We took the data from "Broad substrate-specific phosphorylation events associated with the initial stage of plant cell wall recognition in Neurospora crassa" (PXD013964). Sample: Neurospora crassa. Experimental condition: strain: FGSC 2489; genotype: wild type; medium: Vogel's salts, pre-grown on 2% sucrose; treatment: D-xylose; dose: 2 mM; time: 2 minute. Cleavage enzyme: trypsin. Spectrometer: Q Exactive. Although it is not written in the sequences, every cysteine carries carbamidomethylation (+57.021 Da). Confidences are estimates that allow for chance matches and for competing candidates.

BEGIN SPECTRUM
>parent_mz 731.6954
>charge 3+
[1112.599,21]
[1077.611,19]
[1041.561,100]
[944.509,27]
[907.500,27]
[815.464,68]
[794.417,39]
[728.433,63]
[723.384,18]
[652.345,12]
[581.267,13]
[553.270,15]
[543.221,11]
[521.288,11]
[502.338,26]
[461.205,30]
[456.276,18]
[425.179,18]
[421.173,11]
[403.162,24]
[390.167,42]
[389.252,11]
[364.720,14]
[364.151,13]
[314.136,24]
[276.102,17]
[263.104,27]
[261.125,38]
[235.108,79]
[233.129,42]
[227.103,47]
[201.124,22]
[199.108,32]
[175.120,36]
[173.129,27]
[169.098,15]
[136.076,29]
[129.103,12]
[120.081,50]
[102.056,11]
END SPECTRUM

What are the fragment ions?
  102.056 imm. E
  120.081 imm. F
  136.076 imm. Y
  169.098 internal AP
  173.129 internal IS-CO
  175.120 y1+
  199.108 internal PE-CO
  201.124 internal IS
  227.103 internal PE
  233.129 internal PY-CO
  235.108 a2+
  261.125 internal PY
  263.104 b2+
  314.136 internal PES
  364.151 b3+
  364.720 y6++
  389.252 y3+
  390.167 internal PYE
  403.162 b4-H2O+
  421.173 b4+
  461.205 internal APYE
  502.338 y4+
  521.288 y9++
  728.433 y6+
  815.464 y7+
  944.509 y8+
  1041.561 y9+
  1112.599 y10+

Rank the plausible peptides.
{"DFTGISAPYEAPESPEITIR": 0.99}

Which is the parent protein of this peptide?
Adenylyl-sulfate kinase (NCU09896, Q7S203), residues 162 to 181.

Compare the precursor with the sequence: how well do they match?
Calc. m/z 731.6952, error +0.3 ppm.

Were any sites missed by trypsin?
It has none.